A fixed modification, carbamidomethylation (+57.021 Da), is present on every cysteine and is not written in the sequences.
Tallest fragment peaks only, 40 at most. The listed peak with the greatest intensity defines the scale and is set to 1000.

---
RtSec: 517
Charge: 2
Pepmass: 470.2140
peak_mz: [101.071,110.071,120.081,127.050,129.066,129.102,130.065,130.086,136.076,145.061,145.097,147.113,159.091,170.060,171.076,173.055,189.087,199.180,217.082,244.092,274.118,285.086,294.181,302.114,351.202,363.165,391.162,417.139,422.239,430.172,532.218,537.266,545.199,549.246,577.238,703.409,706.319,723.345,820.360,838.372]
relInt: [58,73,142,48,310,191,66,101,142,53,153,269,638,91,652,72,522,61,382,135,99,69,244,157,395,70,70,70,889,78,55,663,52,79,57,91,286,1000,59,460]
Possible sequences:
1) TDWDAGFK: 99%
Chemical formula: C43H58N10O14 | Calculated mass: 938.4134 Da | Mass error: +0.1 ppm | Share of listed intensity explained: 79% | Bond coverage: 7 of 7 | Precursor neutral mass: 938.413 Da
Annotation:
int AG-CO: 101.071
imm F: 120.081
int AG: 129.066
y1-H2O: 129.102
y1-NH3: 130.086
y1: 147.113
imm W: 159.091
a2: 189.087
b2: 217.082
int DAG: 244.092
int DW-CO: 274.118
y2: 294.181
int DW: 302.114
y3: 351.202
int DAGF: 391.162
int DWD: 417.139
y4: 422.239
int WDAG: 430.172
y5: 537.266
y6-NH3: 706.319
y6: 723.345
y7-H2O: 820.360
y7: 838.372

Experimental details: Recorded for this sample: material: cells. Peptides were generated by digestion with trypsin. Measurements were performed with Orbitrap Fusion Lumos as the instrument.